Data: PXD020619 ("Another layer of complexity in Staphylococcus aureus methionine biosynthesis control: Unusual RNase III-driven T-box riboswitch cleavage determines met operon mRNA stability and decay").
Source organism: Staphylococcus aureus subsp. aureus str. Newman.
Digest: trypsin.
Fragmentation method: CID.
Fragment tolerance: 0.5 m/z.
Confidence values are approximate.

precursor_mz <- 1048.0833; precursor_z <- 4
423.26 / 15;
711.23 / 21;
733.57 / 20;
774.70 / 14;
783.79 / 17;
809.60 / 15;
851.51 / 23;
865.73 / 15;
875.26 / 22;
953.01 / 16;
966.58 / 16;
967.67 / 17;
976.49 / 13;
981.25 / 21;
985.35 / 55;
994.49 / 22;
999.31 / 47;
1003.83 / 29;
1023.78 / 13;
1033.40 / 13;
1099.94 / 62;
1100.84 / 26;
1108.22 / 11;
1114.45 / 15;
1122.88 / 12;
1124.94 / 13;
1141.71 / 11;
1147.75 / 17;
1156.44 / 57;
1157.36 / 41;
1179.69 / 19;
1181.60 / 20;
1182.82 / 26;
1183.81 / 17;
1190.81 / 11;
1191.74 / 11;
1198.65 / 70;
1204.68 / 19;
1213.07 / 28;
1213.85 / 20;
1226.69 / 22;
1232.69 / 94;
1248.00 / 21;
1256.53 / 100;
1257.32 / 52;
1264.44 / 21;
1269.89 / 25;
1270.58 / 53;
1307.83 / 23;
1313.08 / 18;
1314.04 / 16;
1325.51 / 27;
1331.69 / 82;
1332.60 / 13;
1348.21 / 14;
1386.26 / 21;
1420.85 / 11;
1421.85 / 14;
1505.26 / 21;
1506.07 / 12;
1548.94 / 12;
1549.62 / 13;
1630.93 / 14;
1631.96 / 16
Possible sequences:
* VVAILTGNGLKDPDTAISLLDNPIKPLPNDKDSIIDYIK [99%]
Modified residues: none
Molecular formula: C189H314N46O60
Calculated mass: 4188.2933 Da
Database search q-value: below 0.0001
Order taken from the database: V1-I4, L5-T6, G7-D12, P13-T15, I17-S18, D21-N22, P23-K25, P26-L27, P28-N29, D30-K31, S33-D36, Y37-K39
Assignments:
423.26,y3 +YIK
851.51,y7
966.58,y8 +D
1420.85,y12
1630.93,y14 +PL
985.35,y17 2+ +PIK
1099.94,y19 2+ +DN
733.57,y19 3+
1156.44,y20 2+ +L
1213.07,y21 2+ +L
1313.08,y23 2+ +IS
1348.21,y24 2+ +A
1505.26,y27 2+ +PDT
1003.83,y27 3+
1198.65,y33 3+
1269.89,y35 3+ +LT
1181.60,b12
994.49,b29 3+
1256.53,y22 2+ or b36 3+
1631.96,y14 isotope